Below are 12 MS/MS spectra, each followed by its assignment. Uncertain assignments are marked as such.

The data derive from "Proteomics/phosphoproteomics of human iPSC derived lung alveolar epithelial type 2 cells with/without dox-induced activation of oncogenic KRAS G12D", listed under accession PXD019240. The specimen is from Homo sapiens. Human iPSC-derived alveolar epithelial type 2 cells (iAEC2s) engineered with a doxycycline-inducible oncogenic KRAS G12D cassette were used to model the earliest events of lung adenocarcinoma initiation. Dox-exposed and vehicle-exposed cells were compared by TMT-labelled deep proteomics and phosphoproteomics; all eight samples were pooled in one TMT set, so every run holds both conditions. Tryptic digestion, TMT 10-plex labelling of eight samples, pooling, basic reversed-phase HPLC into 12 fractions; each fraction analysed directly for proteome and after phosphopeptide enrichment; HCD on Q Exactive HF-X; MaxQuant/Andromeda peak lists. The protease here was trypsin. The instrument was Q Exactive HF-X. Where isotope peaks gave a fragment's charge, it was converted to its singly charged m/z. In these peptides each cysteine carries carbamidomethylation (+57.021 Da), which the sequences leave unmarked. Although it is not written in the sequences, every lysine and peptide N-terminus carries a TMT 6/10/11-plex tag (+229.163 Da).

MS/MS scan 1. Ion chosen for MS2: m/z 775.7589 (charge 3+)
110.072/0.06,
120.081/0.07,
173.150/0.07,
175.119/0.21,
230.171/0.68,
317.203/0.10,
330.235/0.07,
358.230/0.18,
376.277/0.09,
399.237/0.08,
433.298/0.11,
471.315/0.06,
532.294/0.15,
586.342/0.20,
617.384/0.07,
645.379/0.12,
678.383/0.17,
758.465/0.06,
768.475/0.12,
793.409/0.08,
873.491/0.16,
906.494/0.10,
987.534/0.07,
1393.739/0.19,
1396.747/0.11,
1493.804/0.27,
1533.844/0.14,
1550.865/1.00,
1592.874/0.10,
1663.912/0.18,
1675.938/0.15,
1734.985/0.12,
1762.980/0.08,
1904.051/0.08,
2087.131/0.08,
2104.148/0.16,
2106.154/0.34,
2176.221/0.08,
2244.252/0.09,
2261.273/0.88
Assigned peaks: 175.119 y1 | 358.230 b1 | 471.315 b2 | 586.342 b3 | 1493.804 b9 | 1592.874 b10 | 1663.912 b11 | 1762.980 b12 | 399.237 y3-NH3 | 768.475 y7-CH4SO | 1675.938 y13-CH4SO | 1904.051 y15-CH4SO | 330.235 a1 | 1734.985 a12 | 120.081 immonium F | 230.171 intact tag
Proposed sequence: QLDFNSSKDVAVM[Oxidation]QLR
Confidence: confident, 99%
Lower-ranked matches: none
Chemical formula: C95[13C]8H171N25[15N]2O31S
Theoretical neutral mass: 2324.2564 Da
Matched intensity: 37%
Backbone bonds with an ion: 8 of 15
From protein: Coatomer subunit alpha (COPA, P53621)
Location: 343-358
Neutral mass: 2324.255 Da

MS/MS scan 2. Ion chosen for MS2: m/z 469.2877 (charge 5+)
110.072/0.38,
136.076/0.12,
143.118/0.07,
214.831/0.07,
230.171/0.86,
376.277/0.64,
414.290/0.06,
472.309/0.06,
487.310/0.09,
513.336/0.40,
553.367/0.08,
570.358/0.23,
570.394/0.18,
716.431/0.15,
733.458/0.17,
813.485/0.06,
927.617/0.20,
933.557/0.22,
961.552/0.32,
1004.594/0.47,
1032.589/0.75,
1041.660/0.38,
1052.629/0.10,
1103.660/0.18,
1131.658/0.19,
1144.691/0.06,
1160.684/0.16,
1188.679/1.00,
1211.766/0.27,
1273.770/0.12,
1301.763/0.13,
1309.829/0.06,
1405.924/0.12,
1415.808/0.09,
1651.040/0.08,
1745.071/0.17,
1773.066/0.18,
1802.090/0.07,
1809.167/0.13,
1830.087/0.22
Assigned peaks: 376.277 y1 | 513.336 y2 | 570.358 y3 | 927.617 y4 | 1041.660 y5 | 1211.766 y7 | 414.290 b2 | 570.394 b3 | 733.458 b4 | 961.552 b6 | 1032.589 b7 | 1131.658 b8 | 1188.679 b9 | 1301.763 b10 | 1415.808 b11 | 1773.066 b12 | 1830.087 b13 | 553.367 b3-NH3 | 716.431 b4-NH3 | 813.485 b5-NH3 | 933.557 a6 | 1004.594 a7 | 1103.660 a8 | 1160.684 a9 | 1273.770 a10 | 1745.071 a12 | 1802.090 a13 | 472.309 int NK | 110.072 immonium H | 136.076 immonium Y | 230.171 intact tag
Proposed sequence: ALRYPMAVGLNKGHK
Confidence: confident, 99%
Lower-ranked matches: none
Chemical formula: C98[13C]12H183N26[15N]3O24S
Theoretical neutral mass: 2341.4025 Da
Matched intensity: 92%
Backbone bonds with an ion: 12 of 14
From protein: Large ribosomal subunit protein eL36 (RPL36, Q9Y3U8)
Location: 2-16
Neutral mass: 2341.402 Da

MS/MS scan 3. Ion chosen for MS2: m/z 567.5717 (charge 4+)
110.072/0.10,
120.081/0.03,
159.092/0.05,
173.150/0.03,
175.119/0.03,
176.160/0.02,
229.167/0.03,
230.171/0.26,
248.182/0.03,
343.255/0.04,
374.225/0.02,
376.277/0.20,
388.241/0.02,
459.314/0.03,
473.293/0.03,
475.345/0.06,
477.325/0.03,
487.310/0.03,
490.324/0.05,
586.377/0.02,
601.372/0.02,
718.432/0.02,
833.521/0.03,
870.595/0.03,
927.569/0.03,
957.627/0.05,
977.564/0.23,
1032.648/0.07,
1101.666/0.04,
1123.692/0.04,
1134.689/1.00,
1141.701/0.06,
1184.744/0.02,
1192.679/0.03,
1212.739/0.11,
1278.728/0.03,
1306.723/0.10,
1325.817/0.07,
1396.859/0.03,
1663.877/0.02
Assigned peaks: 376.277 y1 | 870.595 y3 | 957.627 y4 | 343.255 b1 | 490.324 b2 | 1306.723 y7-NH3 | 1663.877 y10-NH3 | 110.072 immonium H | 120.081 immonium F | 159.092 immonium W | 230.171 intact tag
Proposed sequence: IFPGNWDNHSHKK
Confidence: fairly confident, 90%
Lower-ranked matches: none
Chemical formula: C96[13C]12H162N25[15N]3O25
Theoretical neutral mass: 2266.2580 Da
Matched intensity: 29%
Backbone bonds with an ion: 5 of 12
From protein: Lactadherin (MFGE8, Q08431)
Location: 343-355
Neutral mass: 2266.258 Da
Likely co-fragmented peptide: ASVSTKCNLEDQVK (4+, m/z 567.32): 388.241 b2 | 475.345 y2 | 487.310 b3 | 718.432 y4 | 1032.648 b6 | 1192.679 b7

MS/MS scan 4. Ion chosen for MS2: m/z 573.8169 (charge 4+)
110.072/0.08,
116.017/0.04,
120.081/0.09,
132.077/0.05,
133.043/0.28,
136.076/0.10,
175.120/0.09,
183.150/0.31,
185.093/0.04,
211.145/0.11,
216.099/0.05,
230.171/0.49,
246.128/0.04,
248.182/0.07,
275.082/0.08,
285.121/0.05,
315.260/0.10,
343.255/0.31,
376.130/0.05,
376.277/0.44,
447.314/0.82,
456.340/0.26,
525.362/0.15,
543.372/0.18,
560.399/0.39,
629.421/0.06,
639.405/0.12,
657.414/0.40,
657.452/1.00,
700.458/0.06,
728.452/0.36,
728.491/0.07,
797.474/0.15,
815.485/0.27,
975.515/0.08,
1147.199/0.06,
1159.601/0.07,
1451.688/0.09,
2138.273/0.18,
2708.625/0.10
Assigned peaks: 376.277 y1 | 447.314 y2 | 560.399 y3 | 657.452 y4 | 728.491 y5 | 343.255 b1 | 456.340 b2 | 543.372 b3 | 657.414 b4 | 728.452 b5 | 815.485 b6 | 975.515 b7 | 1451.688 b11 | 525.362 b3-H2O | 639.405 b4-H2O | 797.474 b6-H2O | 1159.601 b9-H2O | 315.260 a1 | 629.421 a4 | 700.458 a5 | 183.150 int PL-CO | 211.145 int PL | 216.099 int TN | 275.082 int NC | 376.130 int TNC | 133.043 immonium C(cam) | 230.171 intact tag
Proposed sequence: IISNASCTTNCLAPLAK
Confidence: confident, 99%
Lower-ranked matches: none
Chemical formula: C92[13C]8H172N24[15N]2O30S2
Theoretical neutral mass: 2291.2383 Da
Matched intensity: 87%
Backbone bonds with an ion: 13 of 16
From protein: Glyceraldehyde-3-phosphate dehydrogenase (GAPDH, P04406)
Location: 146-162
Neutral mass: 2291.238 Da

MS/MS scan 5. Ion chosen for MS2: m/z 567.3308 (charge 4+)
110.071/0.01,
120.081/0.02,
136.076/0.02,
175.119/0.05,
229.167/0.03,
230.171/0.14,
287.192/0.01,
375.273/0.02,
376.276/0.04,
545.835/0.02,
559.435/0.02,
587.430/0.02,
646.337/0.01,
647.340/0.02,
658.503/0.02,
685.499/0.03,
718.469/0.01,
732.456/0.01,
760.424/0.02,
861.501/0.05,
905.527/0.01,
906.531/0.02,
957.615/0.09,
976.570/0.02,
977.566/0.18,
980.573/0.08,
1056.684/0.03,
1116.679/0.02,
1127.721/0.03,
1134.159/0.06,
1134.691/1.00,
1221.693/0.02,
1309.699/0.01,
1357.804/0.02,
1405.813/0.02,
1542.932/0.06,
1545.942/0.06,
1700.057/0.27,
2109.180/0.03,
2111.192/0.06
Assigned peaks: 175.119 y1 | 732.456 y4 | 861.501 y5 | 1309.699 y9 | 587.430 b1 | 957.615 b5 | 1056.684 b6 | 1127.721 b7 | 1405.813 b9 | 559.435 a1 | 658.503 a2 | 136.076 immonium Y | 230.171 intact tag
Proposed sequence: KVVGDVAYDEAKER
Confidence: fairly confident, 90%
Lower-ranked matches: none
Chemical formula: C92[13C]12H171N22[15N]3O30
Theoretical neutral mass: 2265.2937 Da
Matched intensity: 19%
Backbone bonds with an ion: 7 of 13
From protein: C-1-tetrahydrofolate synthase, cytoplasmic (MTHFD1, P11586)
Location: 251-264
Neutral mass: 2265.294 Da

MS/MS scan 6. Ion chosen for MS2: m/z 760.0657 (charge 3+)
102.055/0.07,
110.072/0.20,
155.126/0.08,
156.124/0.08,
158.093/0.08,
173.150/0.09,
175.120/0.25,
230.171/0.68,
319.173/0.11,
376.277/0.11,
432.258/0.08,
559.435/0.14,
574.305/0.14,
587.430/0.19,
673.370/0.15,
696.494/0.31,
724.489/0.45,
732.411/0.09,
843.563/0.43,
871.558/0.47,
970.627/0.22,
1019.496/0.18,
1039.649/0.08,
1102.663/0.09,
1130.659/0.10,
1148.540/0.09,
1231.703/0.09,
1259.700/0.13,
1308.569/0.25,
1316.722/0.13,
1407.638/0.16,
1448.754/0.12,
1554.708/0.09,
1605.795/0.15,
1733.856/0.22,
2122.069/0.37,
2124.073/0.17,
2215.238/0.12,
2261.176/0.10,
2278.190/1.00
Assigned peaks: 175.120 y1 | 319.173 y3 | 432.258 y4 | 1019.496 y9 | 1148.540 y10 | 1308.569 y11 | 1407.638 y12 | 1554.708 y13 | 587.430 b1 | 724.489 b2 | 871.558 b3 | 970.627 b4 | 1130.659 b5 | 1259.700 b6 | 1316.722 b7 | 1605.795 b9 | 1733.856 b10 | 158.093 y1-NH3 | 559.435 a1 | 696.494 a2 | 843.563 a3 | 1102.663 a5 | 1231.703 a6 | 2278.190 prec | 102.055 immonium E | 110.072 immonium H | 230.171 intact tag
Proposed sequence: KHFVCEGCEQLLSGR
Confidence: confident, 99%
Lower-ranked matches: none
Chemical formula: C92[13C]8H162N26[15N]2O28S2
Theoretical neutral mass: 2277.1764 Da
Matched intensity: 79%
Backbone bonds with an ion: 12 of 14
From protein: LIM and cysteine-rich domains protein 1 (LMCD1, Q9NZU5)
Location: 331-345
Neutral mass: 2277.175 Da

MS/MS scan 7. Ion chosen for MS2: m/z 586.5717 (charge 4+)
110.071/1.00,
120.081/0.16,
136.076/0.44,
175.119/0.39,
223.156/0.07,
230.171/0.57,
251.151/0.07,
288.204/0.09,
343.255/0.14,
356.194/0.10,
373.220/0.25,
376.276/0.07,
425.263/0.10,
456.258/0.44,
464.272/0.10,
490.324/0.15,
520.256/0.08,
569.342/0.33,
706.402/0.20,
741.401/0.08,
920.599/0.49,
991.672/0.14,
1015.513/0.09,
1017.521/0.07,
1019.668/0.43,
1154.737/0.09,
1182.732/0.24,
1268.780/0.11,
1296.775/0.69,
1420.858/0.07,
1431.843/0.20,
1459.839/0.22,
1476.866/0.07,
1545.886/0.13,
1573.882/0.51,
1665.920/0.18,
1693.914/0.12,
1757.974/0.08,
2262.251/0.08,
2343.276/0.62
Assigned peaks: 175.119 y1 | 373.220 y3 | 520.256 y4 | 464.272 b2 | 920.599 b4 | 1019.668 b5 | 1182.732 b6 | 1296.775 b7 | 1459.839 b8 | 1573.882 b9 | 356.194 y3-NH3 | 456.258 y4-CH4SO | 569.342 y5-CH4SO | 706.402 y6-CH4SO | 1693.914 b10-NH3 | 991.672 a5 | 1154.737 a6 | 1268.780 a7 | 1431.843 a8 | 1545.886 a9 | 2343.276 prec | 223.156 int HL-CO | 251.151 int HL | 110.071 immonium H | 120.081 immonium F | 136.076 immonium Y | 230.171 intact tag
Proposed sequence: SFVKVYNYNHLM[Oxidation]PTR
Confidence: confident, 99%
Lower-ranked matches: none
Chemical formula: C102[13C]8H169N25[15N]2O27S
Theoretical neutral mass: 2342.2611 Da
Matched intensity: 87%
Backbone bonds with an ion: 10 of 14
From protein: Large ribosomal subunit protein eL27 (RPL27, P61353)
Location: 70-84
Neutral mass: 2342.258 Da

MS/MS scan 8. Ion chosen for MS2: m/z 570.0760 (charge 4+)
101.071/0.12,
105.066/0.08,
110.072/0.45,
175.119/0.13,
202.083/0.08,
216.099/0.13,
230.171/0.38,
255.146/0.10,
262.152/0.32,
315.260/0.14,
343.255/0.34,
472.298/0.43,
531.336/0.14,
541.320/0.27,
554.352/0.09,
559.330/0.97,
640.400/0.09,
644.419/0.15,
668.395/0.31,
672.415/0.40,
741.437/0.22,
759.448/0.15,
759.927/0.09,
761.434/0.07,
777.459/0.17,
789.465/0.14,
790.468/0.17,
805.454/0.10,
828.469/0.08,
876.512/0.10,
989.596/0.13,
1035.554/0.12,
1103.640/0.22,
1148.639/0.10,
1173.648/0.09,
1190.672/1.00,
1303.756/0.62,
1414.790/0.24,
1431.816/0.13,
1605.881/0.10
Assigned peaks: 175.119 y1 | 262.152 y2 | 876.512 y5 | 989.596 y6 | 1103.640 y7 | 1190.672 y8 | 1303.756 y9 | 1431.816 y10 | 759.927 y11++ | 1605.881 y12 | 343.255 b1 | 472.298 b2 | 559.330 b3 | 672.415 b4 | 759.448 b5 | 1173.648 y8-NH3 | 1414.790 y10-NH3 | 541.320 b3-H2O | 741.437 b5-H2O | 828.469 b6-H2O | 315.260 a1 | 531.336 a3 | 644.419 a4 | 202.083 int SN | 216.099 int SQ | 101.071 immonium Q | 230.171 intact tag
Proposed sequence: IESLSSQLSNLQKESR
Confidence: confident, 99%
Lower-ranked matches: none
Chemical formula: C91[13C]8H171N25[15N]2O33
Theoretical neutral mass: 2276.2742 Da
Matched intensity: 78%
Backbone bonds with an ion: 13 of 15
From protein: Lamin-B1 (LMNB1, P20700)
Location: 300-315
Neutral mass: 2276.275 Da

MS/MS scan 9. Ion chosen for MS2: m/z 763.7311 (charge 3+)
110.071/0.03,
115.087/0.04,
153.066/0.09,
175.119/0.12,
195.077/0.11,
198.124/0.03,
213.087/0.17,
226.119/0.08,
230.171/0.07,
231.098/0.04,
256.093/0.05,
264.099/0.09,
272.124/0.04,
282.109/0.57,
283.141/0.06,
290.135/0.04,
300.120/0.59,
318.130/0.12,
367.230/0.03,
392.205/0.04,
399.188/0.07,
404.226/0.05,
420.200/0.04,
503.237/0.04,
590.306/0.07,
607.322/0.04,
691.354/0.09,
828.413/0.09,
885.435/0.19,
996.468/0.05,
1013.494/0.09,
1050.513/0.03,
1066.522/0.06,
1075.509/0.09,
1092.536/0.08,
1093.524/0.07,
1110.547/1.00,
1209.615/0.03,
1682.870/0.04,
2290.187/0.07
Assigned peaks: 175.119 y1 | 607.322 y5 | 367.230 b1 | 1682.870 b11 | 110.071 immonium H | 230.171 intact tag
Proposed sequence: HAHGDQYKATDFVADR
Confidence: tentative, 60%
Lower-ranked matches: none
Neutral mass: 2288.171 Da

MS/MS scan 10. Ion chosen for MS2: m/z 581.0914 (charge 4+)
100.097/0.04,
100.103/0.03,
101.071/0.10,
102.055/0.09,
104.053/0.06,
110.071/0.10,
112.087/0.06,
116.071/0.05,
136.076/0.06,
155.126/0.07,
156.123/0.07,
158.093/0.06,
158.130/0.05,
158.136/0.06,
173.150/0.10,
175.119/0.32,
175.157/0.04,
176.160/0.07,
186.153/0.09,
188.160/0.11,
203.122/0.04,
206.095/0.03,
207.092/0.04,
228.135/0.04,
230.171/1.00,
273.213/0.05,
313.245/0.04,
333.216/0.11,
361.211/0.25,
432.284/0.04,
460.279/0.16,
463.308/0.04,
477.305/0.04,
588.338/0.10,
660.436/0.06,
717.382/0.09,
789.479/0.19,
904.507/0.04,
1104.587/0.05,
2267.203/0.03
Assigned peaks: 463.308 y2 | 432.284 b3++ | 110.071 immonium H | 136.076 immonium Y | 230.171 intact tag
Proposed sequence: YIKTSGNATVDHLSK
Confidence: tentative, 60%
Lower-ranked matches: none
Neutral mass: 2320.336 Da

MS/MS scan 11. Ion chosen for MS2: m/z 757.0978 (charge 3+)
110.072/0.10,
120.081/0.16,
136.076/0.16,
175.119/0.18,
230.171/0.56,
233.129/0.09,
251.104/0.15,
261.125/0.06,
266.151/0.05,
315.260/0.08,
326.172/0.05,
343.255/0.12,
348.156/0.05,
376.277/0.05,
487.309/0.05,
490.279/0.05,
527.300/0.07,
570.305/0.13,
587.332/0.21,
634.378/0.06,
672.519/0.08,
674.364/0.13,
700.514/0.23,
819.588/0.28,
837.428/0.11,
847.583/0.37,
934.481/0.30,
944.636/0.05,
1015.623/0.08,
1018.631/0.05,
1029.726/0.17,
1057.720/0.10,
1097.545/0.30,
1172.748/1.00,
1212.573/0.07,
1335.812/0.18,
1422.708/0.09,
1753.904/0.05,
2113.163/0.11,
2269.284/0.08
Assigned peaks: 175.119 y1 | 490.279 y4 | 587.332 y5 | 674.364 y6 | 837.428 y7 | 934.481 y8 | 1097.545 y9 | 1212.573 y10 | 1422.708 y12 | 343.255 b1 | 700.514 b2 | 847.583 b3 | 944.636 b4 | 1057.720 b5 | 1172.748 b6 | 1335.812 b7 | 570.305 y5-NH3 | 315.260 a1 | 672.519 a2 | 819.588 a3 | 1029.726 a5 | 2269.284 prec | 233.129 int YP-CO | 251.104 int YS | 261.125 int YP | 266.151 int PPA | 326.172 int PID | 348.156 int PYS | 120.081 immonium F | 136.076 immonium Y | 230.171 intact tag
Proposed sequence: LKFPIDYPYSPPAFR
Confidence: confident, 99%
Lower-ranked matches: none
Chemical formula: C106[13C]8H167N21[15N]2O25
Theoretical neutral mass: 2268.2713 Da
Matched intensity: 90%
Backbone bonds with an ion: 12 of 14
From protein: Ubiquitin-conjugating enzyme E2 R1 (CDC34, P49427)
Location: 62-76
Neutral mass: 2268.272 Da

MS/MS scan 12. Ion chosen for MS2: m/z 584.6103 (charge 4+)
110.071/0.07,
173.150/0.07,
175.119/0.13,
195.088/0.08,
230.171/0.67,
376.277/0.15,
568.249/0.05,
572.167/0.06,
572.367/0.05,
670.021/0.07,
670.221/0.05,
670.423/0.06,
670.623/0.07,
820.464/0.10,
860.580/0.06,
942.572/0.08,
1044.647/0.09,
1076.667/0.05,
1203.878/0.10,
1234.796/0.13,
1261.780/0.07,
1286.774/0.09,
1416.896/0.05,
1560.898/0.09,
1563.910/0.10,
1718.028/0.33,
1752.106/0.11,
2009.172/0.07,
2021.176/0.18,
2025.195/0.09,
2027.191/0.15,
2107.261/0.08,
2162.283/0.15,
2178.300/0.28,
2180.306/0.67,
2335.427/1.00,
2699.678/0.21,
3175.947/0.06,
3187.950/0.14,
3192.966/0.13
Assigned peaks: 376.277 y1 | 820.464 y5 | 1416.896 b7 | 1718.028 b10 | 2335.427 prec | 230.171 intact tag
Proposed sequence: MKGLNGKVSDLEK
Confidence: fairly confident, 90%
Lower-ranked matches: none
Chemical formula: C92[13C]16H187N21[15N]4O28S
Theoretical neutral mass: 2334.4116 Da
Matched intensity: 37%
Backbone bonds with an ion: 4 of 12
From protein: Spectrin alpha chain, non-erythrocytic 1 (SPTAN1, Q13813)
Location: 1951-1963
Neutral mass: 2334.412 Da